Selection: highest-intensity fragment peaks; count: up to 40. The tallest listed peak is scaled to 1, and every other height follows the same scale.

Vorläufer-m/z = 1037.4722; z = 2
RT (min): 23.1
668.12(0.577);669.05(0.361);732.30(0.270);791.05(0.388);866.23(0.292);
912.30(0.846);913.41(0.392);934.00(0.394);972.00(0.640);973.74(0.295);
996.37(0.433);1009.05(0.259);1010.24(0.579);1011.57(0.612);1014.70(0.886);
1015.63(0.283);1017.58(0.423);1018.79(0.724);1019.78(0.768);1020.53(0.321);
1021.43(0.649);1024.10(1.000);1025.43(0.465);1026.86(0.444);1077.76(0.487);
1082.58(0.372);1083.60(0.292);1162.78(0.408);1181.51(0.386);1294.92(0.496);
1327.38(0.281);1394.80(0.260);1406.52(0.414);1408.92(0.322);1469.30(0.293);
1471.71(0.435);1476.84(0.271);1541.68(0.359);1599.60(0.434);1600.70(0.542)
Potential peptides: {"SFQIGADSGEAVMLSMGSMR": "90%"}
Modified residues: none
Chemical formula: C85H140N24O30S3
Matched intensity: 21%
Bond coverage: 5 of 19
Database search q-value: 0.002
Precursor neutral mass: 2072.930 Da
Order not fixed by the main ion series: S1-G5, A6-E10, M13-L14, S15-R20
What each peak is:
668.12: y6
912.30: y8
913.41: y8 M+1
1011.57: y9
1082.58: y10
1083.60: y10 M+1
1406.52: b14
1541.68: y15

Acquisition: The sample was sourced from Vibrio cholerae. Pooled culture supernatants (20 µg protein) run on 10% Bis-Tris gel, cut into ten segments, reduced, alkylated, trypsin-digested; nanoLC-MS/MS on NanoAcquity with LTQ Orbitrap Velos, data-dependent top-15 acquisition. Sample details: strain: N16961 (El Tor O1); material: culture supernatant; genotype: rssP::kan (rhombosortase VC1981 insertion mutant); medium: LB broth; fraction: gel segment 10. Digestion of the proteins employed trypsin. Spectrometer: LTQ Orbitrap Velos. Fragment masses are of low resolution, good to about 0.5 m/z.